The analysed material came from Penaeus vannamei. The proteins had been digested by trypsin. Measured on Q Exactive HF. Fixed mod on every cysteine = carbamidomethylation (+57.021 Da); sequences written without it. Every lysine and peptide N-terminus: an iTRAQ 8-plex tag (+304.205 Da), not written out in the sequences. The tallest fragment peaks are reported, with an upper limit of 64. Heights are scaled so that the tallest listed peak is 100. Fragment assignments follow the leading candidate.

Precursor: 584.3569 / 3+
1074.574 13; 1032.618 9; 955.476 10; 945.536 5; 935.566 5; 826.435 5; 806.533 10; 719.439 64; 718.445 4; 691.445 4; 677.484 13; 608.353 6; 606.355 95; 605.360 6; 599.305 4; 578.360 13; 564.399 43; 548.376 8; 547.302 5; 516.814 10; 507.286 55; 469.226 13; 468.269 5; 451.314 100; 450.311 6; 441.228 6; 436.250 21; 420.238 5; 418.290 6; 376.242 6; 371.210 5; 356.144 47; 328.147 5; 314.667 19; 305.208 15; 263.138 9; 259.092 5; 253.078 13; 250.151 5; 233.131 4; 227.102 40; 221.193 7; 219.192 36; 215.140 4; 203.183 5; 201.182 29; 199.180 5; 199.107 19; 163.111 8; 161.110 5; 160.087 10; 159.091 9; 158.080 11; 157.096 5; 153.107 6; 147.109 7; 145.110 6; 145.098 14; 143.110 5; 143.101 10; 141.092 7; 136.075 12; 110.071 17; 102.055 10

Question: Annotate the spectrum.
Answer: 451.314 y1 +K; 564.399 y2 +I; 677.484 y3 +L; 935.566 y5 +EE; 1032.618 y6 +P; 516.814 y6++; 436.250 b1 +M; 507.286 b2 +A; 606.355 b3 +V; 719.439 b4 +I; 945.536 b6 +PE; 1074.574 b7 +E; 691.445 a4; 199.107 internal PE-CO; 227.102 internal PE; 259.092 internal EE; 356.144 internal PEE; 469.226 internal IPEE; 102.055 imm E; 305.208 cleaved tag

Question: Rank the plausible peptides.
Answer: MAVIPEELIK (prob. 99%)

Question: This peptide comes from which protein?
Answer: (3R)-3-hydroxyacyl-CoA dehydrogenase (C7M84_018549, A0A423SH37), residues 199 to 208.

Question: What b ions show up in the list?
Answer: b1, b2, b3, b4, b6 and b7.

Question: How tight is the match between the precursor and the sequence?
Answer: Calculation gives m/z 584.3581, hence an error of -2.0 ppm.